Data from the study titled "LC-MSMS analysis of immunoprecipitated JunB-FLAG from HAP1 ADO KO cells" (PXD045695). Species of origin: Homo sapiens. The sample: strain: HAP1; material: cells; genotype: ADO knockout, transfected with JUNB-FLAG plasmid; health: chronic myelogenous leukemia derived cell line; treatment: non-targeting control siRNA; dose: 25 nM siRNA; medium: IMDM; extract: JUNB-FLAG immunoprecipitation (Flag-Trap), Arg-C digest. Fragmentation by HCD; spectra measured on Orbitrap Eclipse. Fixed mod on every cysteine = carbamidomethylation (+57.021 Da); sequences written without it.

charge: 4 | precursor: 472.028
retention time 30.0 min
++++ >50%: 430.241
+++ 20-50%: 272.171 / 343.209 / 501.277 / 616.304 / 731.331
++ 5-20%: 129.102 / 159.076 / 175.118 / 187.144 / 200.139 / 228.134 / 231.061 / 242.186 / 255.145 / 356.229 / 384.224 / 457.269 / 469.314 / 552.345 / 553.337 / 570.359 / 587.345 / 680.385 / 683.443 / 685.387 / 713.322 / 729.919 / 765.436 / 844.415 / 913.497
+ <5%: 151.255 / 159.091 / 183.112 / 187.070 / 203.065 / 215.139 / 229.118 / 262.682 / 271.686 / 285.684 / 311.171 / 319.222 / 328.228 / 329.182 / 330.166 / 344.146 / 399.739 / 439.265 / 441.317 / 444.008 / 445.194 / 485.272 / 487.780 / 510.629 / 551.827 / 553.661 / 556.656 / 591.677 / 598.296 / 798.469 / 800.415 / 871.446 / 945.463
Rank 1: LNKAVWAKGIRNVPYR
Reliability: 0.85
Lower-ranked matches: LNKAVWAKGIRNVYPR - 0.15
Formula: C87H141N27O20; Explained intensity: 15%; From protein: Large ribosomal subunit protein eL31 (RPL31, P62899); Protein positions: 68-83; Taxon: Homo sapiens
Peak labels for the leading candidate:
ion	m/z
y11++	680.385
y13++	765.436
y12++	729.919
y10++	587.345
y1	175.118
b3	356.229
a2	200.139
b2	228.134
y9++	551.827
y8++	487.780
y13+++	510.629
imm. W	159.091
Another precursor seems to contribute: LKNITLDDASAPR, charge 3, m/z 471.93; its peaks: b2 242.186, y2 272.171, y3 343.209, y4 430.241, b4 469.314, y5 501.277, b5 570.359, y6 616.304, b6 683.443, y7 731.331, b7 798.469, y8 844.415, b8 913.497, y9 945.463